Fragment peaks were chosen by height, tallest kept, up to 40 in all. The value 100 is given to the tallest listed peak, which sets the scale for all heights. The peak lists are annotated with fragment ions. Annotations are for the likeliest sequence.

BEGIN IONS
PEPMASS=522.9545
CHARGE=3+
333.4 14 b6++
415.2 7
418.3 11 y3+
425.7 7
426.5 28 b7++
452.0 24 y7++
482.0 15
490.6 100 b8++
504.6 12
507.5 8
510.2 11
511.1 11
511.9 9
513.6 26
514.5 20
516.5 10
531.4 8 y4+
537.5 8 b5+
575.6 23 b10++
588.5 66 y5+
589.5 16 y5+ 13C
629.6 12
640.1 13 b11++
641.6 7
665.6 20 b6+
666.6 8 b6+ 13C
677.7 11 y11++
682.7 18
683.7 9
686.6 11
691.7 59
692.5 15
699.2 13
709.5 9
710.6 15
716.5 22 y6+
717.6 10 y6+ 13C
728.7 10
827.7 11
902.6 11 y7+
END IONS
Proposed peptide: GRPLLQWQGLENR
Posterior probability: 0.99
Alternative assignments: n/a
Modified residues: none
Calculated monoisotopic mass: 1565.8427 Da
Error: -0.6 ppm
Matched intensity: 55%
Bonds covered: 8 of 12
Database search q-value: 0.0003
Neutral mass: 1565.842 Da

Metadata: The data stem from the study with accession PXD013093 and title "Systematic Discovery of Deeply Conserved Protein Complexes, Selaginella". Material from Selaginella moellendorffii was analysed. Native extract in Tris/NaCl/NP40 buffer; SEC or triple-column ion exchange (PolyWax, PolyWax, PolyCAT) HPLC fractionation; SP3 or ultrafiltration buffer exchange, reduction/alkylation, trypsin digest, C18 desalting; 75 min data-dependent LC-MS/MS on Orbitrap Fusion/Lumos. The sample: run type: fraction series; material: green tissue; extract: native protein extract, size exclusion chromatography; fraction: SEC fraction 20. The peptides result from digestion with trypsin. The mass spectrometer used for acquisition was Orbitrap Fusion Lumos. Low-resolution MS/MS; allow 0.5 m/z on fragment masses.